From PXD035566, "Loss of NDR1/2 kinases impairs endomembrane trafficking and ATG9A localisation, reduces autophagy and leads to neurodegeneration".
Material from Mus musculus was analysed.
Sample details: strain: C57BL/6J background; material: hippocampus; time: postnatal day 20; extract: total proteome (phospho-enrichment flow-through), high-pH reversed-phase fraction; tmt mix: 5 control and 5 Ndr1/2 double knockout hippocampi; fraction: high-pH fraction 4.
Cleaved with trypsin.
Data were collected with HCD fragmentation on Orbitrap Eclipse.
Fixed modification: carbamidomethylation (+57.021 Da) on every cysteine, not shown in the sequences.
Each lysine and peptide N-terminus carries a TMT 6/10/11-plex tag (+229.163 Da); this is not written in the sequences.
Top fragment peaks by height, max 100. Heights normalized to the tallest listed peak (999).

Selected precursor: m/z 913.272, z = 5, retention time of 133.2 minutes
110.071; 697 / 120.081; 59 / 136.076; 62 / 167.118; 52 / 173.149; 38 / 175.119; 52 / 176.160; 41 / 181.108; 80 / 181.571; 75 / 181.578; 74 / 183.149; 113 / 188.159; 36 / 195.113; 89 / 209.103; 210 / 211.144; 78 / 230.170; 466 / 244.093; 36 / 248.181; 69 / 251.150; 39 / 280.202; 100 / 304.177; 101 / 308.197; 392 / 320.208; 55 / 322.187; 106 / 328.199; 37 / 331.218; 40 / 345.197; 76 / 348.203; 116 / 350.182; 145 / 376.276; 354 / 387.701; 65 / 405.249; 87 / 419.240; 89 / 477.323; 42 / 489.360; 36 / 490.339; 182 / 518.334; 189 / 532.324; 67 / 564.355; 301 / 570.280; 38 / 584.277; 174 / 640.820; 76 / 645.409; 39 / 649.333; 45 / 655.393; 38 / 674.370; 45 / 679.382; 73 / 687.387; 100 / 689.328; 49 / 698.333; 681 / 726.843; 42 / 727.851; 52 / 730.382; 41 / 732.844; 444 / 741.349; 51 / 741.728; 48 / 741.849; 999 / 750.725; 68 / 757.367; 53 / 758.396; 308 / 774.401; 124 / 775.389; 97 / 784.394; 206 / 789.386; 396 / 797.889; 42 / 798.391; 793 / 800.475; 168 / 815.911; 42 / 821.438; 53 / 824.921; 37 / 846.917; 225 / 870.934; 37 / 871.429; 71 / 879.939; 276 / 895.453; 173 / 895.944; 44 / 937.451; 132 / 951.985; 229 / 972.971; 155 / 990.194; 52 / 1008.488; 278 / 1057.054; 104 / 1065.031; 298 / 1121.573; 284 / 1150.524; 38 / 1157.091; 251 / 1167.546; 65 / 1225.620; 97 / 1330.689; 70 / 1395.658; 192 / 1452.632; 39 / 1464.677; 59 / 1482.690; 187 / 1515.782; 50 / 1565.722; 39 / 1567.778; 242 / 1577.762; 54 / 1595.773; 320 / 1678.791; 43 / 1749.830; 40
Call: DGTRDYTEIDSIPPLPLHALLAADQDTSYRISEDSTK
Conf.: very high, 99%
Other contenders: none
Modified residues: only the fixed ones
Calculated monoisotopic mass: 4561.3230 Da
Explained intensity: 83%
Taxon: Mus musculus
Precursor neutral mass: 4561.324 Da
Assigned peaks:
mz,ion
110.071,imm(H)
136.076,imm(Y)
167.118,int PP-CO
181.108,int HA-CO
183.149,int IP-CO
195.113,int PP
209.103,int HA
211.144,int IP
230.170,tag ion
244.093,int DQ
251.150,int LH
308.197,int IPP
322.187,int LHA
345.197,b1
348.203,int PLH
376.276,y1
387.701,b5++
405.249,int PPLP
419.240,int PLHA
477.323,y2
518.334,int PPLPL
532.324,int PLHAL
564.355,y3
584.277,b8++
640.820,b9++
645.409,int PLHALL
655.393,int PPLPLH
679.382,y4
689.328,b10-H2O++
698.333,b10++
732.844,b11-H2O++
741.849,b11++
750.725,b18+++
757.367,b5-NH3
758.396,y11++
774.401,b5
789.386,b12-H2O++
798.391,b12++
815.911,y12++
846.917,b13++
870.934,y13-H2O++
871.429,y13-NH3++
879.939,y13++
895.453,y6
937.451,b6
951.985,b15++
972.971,y15++
1008.488,y16++
1057.054,b17++
1065.031,y17++
1121.573,y18++
1150.524,b8-NH3
1157.091,y19++
1167.546,b8
1225.620,y20++
1330.689,y22++
1395.658,b10
1464.677,b11-H2O
1482.690,b11
1515.782,y11
1567.778,a12
1577.762,b12-H2O
1595.773,b12